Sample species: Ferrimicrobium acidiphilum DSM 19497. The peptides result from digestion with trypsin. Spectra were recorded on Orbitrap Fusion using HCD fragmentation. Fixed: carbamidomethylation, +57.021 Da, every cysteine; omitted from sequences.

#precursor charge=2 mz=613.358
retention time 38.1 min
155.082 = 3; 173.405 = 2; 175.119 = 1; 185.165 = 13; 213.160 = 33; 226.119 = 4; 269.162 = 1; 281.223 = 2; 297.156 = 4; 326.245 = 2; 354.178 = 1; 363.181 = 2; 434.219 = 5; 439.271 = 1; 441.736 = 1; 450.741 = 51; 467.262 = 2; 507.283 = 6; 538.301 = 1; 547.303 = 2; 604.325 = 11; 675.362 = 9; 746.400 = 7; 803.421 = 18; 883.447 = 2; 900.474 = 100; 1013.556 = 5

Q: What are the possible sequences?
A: VLIPGAAGIAGMR
Match confidence: 0.99

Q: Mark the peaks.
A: 155.08 PG internal; 175.12 y(1); 185.17 a(2); 213.16 b(2); 226.12 PGA internal; 297.16 PGAA internal; 326.25 b(3); 354.18 PGAAG internal; 363.18 y(3); 434.22 y(4); 450.74 y(10)^2+; 467.26 PGAAGI internal; 507.28 y(11)^2+; 547.30 y(5); 604.33 y(6); 675.36 y(7); 746.40 y(8); 803.42 y(9); 883.45 y(10)-NH3; 900.47 y(10); 1013.56 y(11)